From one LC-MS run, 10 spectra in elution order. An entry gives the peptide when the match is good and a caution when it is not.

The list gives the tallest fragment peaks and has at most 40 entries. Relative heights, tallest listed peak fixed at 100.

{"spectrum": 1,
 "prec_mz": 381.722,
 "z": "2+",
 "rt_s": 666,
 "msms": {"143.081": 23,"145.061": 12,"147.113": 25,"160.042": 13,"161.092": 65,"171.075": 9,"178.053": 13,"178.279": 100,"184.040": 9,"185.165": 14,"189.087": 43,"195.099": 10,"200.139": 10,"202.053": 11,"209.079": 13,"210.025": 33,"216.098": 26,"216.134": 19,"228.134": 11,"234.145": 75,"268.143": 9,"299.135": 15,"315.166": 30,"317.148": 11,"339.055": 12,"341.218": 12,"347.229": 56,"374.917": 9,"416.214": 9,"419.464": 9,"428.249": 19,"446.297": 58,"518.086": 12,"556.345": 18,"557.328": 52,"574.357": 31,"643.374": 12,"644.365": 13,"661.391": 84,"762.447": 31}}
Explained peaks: {"y1": 147.11, "a2": 161.09, "b2-H2O": 171.08, "b2": 189.09, "int QV-CO": 200.14, "int SQ": 216.10, "y2-H2O": 216.13, "int QV": 228.13, "y2": 234.15, "b3-H2O": 299.14, "int SQV": 315.17, "b3": 317.15, "int QVL": 341.22, "y3": 347.23, "b4": 416.21, "int SQVL": 428.25, "y4": 446.30, "y5-H2O": 556.35, "y5-NH3": 557.33, "y5": 574.36, "y6-H2O": 643.37, "y6-NH3": 644.37, "y6": 661.39}
Best hit: TSQVLSK (0.98)
Molecular formula: C32H59N9O12
Theoretical neutral mass: 761.4283 Da

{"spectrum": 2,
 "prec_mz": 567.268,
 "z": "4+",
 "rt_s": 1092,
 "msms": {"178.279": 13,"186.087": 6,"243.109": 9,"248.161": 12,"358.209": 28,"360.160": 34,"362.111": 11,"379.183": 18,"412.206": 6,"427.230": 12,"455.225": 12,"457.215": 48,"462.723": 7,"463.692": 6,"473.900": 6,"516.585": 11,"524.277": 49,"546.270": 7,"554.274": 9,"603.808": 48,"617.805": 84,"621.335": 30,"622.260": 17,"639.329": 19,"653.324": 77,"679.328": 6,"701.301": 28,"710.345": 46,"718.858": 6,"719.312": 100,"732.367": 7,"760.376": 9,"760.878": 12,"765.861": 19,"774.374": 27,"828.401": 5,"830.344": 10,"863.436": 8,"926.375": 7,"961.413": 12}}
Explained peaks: none
Best hit: no confident match

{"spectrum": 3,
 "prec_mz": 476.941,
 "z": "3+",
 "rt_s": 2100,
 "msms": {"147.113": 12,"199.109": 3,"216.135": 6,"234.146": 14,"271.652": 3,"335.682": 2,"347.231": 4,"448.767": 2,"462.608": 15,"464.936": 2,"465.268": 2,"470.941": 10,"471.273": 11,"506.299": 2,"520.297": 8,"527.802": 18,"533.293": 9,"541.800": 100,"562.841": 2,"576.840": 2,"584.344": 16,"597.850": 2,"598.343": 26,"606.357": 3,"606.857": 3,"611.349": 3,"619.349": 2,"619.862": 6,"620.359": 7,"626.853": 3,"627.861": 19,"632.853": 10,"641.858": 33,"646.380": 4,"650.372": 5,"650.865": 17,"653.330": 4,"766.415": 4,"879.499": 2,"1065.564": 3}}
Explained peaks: none
Best hit: no peptide assigned

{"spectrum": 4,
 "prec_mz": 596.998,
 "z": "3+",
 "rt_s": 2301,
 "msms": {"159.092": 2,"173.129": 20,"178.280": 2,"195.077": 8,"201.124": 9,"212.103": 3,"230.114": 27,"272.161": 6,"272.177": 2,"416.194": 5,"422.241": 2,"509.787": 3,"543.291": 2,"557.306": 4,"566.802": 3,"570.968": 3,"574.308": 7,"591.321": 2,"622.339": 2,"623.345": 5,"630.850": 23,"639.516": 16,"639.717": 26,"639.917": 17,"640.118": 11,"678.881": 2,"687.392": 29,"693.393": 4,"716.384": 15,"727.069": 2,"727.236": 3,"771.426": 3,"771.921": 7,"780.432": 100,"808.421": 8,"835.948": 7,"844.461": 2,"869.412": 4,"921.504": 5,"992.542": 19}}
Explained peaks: none
Best hit: unidentified

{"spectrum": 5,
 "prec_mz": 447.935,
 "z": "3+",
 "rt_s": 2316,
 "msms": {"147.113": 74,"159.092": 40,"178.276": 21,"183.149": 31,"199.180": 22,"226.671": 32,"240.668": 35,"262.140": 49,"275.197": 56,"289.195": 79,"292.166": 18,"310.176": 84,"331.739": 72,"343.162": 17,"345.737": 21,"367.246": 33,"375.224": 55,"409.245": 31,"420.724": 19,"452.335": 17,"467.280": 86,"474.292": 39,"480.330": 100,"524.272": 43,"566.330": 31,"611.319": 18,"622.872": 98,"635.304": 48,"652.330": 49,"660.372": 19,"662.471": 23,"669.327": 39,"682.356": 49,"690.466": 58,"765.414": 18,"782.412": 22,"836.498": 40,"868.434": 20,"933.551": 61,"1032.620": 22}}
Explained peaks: none
Best hit: unknown

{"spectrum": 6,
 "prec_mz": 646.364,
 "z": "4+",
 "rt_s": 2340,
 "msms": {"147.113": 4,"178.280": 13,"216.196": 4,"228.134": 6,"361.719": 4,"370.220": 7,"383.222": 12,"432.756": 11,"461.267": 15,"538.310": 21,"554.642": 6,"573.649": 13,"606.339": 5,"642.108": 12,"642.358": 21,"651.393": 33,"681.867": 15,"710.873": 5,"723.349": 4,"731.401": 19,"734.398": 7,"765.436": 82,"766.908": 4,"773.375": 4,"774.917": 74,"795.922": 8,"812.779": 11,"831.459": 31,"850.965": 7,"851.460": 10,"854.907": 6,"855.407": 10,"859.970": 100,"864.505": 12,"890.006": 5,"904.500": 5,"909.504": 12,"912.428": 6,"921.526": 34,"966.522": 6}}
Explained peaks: none
Best hit: none found

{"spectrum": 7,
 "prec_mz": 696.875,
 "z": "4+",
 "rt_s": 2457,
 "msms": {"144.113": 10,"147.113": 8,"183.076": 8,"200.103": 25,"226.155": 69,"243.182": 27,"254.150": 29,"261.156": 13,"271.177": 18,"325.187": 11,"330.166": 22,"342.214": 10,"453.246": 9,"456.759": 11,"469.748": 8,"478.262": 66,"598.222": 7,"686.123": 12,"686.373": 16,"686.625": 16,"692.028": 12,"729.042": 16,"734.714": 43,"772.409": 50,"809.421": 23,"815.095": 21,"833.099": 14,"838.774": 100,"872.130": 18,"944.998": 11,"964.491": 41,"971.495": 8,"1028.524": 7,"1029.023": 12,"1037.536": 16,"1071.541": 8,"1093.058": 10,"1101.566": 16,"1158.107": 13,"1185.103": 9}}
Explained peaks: none
Best hit: none found

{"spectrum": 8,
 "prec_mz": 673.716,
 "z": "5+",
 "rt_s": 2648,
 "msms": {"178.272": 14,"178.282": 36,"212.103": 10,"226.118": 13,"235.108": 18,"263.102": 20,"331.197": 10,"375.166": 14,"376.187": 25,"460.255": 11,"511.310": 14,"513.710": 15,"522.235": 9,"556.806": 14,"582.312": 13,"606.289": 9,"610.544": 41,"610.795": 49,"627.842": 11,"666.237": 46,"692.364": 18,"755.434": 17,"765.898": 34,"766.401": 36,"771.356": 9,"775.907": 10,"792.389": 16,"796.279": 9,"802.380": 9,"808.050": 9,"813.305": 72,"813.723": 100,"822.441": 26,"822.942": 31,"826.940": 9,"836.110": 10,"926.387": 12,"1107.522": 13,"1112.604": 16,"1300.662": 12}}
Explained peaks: {"int PNY": 375.17, "y4": 511.31, "int PNYF": 522.24, "b5": 666.24, "y6": 755.43, "y13(2+)": 775.91, "b6-NH3": 796.28, "b6": 813.31, "y20(3+)": 813.72, "b7": 926.39, "y18(2+)": 1107.52, "y11": 1300.66}
Best hit: MC(+57.02)PNYFIPQC(+57.02)NM(+15.99)LEHLSEETVMLHARK (0.90)
Molecular formula: C144H226N40O43S5
Theoretical neutral mass: 3363.5331 Da

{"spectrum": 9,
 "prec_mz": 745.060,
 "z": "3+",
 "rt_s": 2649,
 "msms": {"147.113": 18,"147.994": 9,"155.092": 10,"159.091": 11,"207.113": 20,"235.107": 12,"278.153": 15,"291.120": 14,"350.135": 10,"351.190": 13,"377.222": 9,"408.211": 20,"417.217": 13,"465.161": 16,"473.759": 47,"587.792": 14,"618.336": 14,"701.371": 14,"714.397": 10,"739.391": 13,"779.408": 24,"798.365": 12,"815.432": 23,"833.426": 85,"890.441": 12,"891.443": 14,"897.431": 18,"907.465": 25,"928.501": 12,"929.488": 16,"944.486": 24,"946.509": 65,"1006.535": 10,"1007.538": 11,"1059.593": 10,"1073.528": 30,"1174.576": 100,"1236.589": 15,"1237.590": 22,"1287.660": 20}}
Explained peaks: none
Best hit: no peptide assigned

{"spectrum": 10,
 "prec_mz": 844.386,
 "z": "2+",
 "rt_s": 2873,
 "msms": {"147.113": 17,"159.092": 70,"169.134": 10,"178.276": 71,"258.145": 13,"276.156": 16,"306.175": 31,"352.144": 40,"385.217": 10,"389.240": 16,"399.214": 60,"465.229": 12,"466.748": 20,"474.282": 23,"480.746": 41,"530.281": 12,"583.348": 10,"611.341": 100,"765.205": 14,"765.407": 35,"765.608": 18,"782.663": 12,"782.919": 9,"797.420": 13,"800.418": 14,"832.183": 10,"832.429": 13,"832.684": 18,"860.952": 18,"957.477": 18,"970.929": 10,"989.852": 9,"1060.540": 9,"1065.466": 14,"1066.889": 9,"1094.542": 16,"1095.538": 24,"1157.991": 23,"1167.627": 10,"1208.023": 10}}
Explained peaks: none
Best hit: not identified

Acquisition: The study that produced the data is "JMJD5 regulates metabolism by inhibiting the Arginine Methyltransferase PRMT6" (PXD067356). Species in the dataset: Homo sapiens and Mus musculus. Experimental condition: genotype: JMJD5 wild type. Peptides were generated by digestion with trypsin. Instrument and fragmentation method: Orbitrap Fusion Lumos, HCD.